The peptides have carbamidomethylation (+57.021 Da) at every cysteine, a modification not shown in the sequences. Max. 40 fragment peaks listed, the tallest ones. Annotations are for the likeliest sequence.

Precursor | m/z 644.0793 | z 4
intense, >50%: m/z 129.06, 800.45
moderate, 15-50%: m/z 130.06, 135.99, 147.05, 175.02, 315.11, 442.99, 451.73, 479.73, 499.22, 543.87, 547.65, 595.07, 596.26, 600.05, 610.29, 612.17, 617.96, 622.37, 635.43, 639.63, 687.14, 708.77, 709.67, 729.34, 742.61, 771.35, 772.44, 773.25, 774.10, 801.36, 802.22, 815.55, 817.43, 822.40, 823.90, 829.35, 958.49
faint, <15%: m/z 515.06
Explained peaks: 129.06 y1-H2O, 147.05 y1, 315.11 y3, 479.73 y9(2+), 543.87 y10(2+), 639.63 parent-H2O(4+), 708.77 b13(2+) or y13(2+), 822.40 y15(2+), 958.49 y9
Top candidate: KSADKEN(deam)GVVEEEAKPSTETKPAK
Conf.: likely, 75%
Other contenders: anything else - long shot, 25%
Neutral mass: 2572.288 Da

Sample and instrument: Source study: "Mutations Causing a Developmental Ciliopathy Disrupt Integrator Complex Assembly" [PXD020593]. Species in the dataset: Drosophila melanogaster and Homo sapiens. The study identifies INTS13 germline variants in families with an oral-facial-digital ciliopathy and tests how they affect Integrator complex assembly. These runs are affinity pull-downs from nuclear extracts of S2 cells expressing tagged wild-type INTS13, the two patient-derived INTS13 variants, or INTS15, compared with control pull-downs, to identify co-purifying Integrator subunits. Sample conditions: strain: S2. Enzymatic digestion was performed using trypsin. The mass spectrometer used for acquisition was Orbitrap Fusion. The fragment scans are low resolution (about ±0.5 m/z).